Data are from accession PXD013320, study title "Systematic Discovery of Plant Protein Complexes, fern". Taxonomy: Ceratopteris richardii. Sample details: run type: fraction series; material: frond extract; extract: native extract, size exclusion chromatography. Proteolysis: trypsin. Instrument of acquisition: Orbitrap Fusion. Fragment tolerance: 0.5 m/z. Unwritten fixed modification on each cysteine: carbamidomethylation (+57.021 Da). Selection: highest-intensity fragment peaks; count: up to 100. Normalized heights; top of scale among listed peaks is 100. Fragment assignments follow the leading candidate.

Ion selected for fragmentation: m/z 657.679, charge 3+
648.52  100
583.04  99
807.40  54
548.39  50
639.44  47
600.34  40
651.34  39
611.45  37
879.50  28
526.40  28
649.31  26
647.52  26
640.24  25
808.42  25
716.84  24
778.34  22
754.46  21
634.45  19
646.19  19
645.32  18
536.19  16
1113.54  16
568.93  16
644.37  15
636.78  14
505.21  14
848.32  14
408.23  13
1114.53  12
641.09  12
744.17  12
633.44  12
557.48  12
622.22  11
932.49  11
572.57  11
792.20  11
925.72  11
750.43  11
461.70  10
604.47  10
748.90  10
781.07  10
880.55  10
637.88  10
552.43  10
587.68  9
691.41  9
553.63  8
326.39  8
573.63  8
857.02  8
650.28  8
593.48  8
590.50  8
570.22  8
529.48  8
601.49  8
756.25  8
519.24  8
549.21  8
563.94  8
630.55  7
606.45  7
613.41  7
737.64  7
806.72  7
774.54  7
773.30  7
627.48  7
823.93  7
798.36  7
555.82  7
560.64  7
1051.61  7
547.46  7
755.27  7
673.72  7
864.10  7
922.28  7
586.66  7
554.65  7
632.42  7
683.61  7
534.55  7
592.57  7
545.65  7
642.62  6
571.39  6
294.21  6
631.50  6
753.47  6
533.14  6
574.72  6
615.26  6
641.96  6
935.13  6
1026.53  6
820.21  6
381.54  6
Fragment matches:
326.39 y5++
461.70 b8++
526.40 b9++
536.19 y4-H2O
547.46 b5
583.04 b10++ or y10++
611.45 b11++
639.44 y11++
651.34 y5
750.43 y6
807.40 y7
808.42 y7 iso1
848.32 b15++
1051.61 b9
Putative IDs:
1. KPAHLFLDEIGVPYDEK, firm
Calculated monoisotopic mass: 1970.0149 Da | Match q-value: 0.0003 | Protein match: Thiamine thiazole synthase, chloroplastic (THI1, A0A8T2R0D7) | Protein's organism: Ceratopteris richardii | Neutral mass: 1970.015 Da